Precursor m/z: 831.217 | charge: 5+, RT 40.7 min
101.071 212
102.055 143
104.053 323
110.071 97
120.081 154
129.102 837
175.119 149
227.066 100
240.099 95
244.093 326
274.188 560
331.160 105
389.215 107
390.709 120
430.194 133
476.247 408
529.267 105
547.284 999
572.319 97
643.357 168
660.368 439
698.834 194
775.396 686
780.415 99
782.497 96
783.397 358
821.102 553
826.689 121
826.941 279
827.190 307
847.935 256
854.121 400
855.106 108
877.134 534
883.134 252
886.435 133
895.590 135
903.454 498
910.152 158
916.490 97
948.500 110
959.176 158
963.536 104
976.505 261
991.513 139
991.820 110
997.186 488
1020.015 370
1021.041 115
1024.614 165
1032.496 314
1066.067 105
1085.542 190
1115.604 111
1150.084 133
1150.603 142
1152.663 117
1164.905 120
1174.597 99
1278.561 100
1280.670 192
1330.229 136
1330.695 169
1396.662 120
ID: SDKPGSIITEDLKLHDHLGYQLVSVQDMEQDIASDVR - fairly confident, 90%
Calculated mass: 4151.0481 Da; Bonds covered: 16 of 36; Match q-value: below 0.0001; Order not shown by the fragments: S1-K3, P4-Q21, V25-Q26
Assigned peaks:
101.07: Imm-Q
102.06: Imm-E
104.05: Imm-M
110.07: Imm-H
175.12: y1
244.09: int(QD)
274.19: y2
331.16: b3
389.22: y3
430.19: int(SVQD)
476.25: y4
547.28: y5
660.37: y6
775.40: y7
783.40: b21 3+
821.10: b22 3+
854.12: b23 3+
883.13: b24 3+
886.44: y8-NH3
903.45: y8
991.51: b18-H2O 2+
997.19: b27 3+
1032.50: y9
1164.91: b31 3+
1174.60: b21 2+
1278.56: y11
1280.67: b23 2+
Likely co-fragmented peptide: IRQILTGLEQMSGSIGKLPQDFEHAVNSPR [z=4] - y5 572.32, y6 643.36, y7 780.42, b9 1024.61, y12 1396.66

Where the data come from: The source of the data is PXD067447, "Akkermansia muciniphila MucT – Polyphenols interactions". Sample organism: Akkermansia muciniphila ATCC BAA-835. Sample conditions: strain: MucT (ATCC BAA-835); material: cells; medium: basal medium; treatment: vehicle control; time: 21 h. Protein cleavage by trypsin. The instrument in this experiment was Orbitrap Exploris 480; ions were fragmented by HCD.